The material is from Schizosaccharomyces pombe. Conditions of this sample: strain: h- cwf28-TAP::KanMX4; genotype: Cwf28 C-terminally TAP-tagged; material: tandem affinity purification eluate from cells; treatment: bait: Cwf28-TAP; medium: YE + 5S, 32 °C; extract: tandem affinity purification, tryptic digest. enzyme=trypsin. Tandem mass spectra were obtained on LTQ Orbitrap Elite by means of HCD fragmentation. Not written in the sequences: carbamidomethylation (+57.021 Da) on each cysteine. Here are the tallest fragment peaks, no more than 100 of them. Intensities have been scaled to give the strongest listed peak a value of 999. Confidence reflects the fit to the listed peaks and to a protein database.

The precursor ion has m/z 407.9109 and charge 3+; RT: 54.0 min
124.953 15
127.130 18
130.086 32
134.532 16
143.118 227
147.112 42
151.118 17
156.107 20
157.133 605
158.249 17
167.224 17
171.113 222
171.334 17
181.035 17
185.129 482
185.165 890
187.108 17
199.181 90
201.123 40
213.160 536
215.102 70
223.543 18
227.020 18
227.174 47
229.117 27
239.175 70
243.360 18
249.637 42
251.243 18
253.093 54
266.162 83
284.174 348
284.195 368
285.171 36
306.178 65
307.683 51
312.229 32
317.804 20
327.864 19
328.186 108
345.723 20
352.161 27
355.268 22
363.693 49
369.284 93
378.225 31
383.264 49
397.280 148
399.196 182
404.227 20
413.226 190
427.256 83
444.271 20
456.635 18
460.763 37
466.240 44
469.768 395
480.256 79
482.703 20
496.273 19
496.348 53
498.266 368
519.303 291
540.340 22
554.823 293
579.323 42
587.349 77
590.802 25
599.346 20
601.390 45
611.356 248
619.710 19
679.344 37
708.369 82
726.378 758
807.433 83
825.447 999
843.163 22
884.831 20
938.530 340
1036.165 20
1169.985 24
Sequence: LAVIVDIVDHK
Estimated confidence: 0.99
Other candidates: none close
Modifications: none
Chemical formula: C56H96N14O16
Monoisotopic mass: 1220.7129 Da
Share of listed intensity explained: 89%
Bonds covered: 10 of 10
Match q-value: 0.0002
From protein: Large ribosomal subunit protein eL14 (rpl14, O94238)
Species: Schizosaccharomyces pombe
Fragment assignments: 825.45 -> y7, 185.17 -> int. VI-CO, 726.38 -> y6, 157.13 -> a2, 213.16 -> int. VI, 185.13 -> b2, 469.77 -> y8^2, 284.20 -> b3, 498.27 -> y4, 284.17 -> y2, 938.53 -> y8, 554.82 -> y10^2, 519.30 -> y9^2, 611.36 -> y5, 143.12 -> int. AV-CO, 171.11 -> int. AV, 413.23 -> y7^2, 399.20 -> y3, 397.28 -> b4, 328.19 -> int. IVD, 369.28 -> a4, 427.26 -> int. VIVD, 807.43 -> y7-H2O, 266.16 -> y2-H2O, 708.37 -> y6-H2O, 480.26 -> y4-H2O, 215.10 -> int. VD, 306.18 -> y5^2, 253.09 -> int. DH, 496.35 -> b5, 363.69 -> y6^2, 383.26 -> int. AVIV, 249.64 -> y4^2, 147.11 -> y1, 201.12 -> int. DI-CO, 460.76 -> y8-H2O^2, 312.23 -> int. VIV, 130.09 -> y1-NH3, 352.16 -> int. VDH, 229.12 -> int. DI, 187.11 -> int. VD-CO